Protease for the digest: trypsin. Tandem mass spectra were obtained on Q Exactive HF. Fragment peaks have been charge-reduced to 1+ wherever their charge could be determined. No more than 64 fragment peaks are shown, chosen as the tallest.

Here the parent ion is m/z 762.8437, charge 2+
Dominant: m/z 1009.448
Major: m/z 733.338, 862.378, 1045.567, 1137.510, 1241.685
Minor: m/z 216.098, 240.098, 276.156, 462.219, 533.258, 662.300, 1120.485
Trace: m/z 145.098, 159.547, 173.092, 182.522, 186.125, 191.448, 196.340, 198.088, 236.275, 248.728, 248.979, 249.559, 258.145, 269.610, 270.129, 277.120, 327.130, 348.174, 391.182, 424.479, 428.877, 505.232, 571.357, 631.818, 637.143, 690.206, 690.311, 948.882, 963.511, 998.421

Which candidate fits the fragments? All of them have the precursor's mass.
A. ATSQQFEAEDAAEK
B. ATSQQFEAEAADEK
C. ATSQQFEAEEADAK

B, which is ATSQQFEAEAADEK. The counts of b and y ions that match are 9 for A, 11 for B and 8 for C.

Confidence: 99%
Ions assigned: 145.098: a_2; 173.092: b_2; 198.088: SQ-H2O internal; 216.098: SQ internal; 258.145: y_2-H2O; 276.156: y_2; 277.120: FE internal; 391.182: y_3; 462.219: y_4; 505.232: y_9^2+; 533.258: y_5; 662.300: y_6; 733.338: y_7; 862.378: y_8; 1009.448: y_9; 1120.485: y_10-NH3; 1137.510: y_10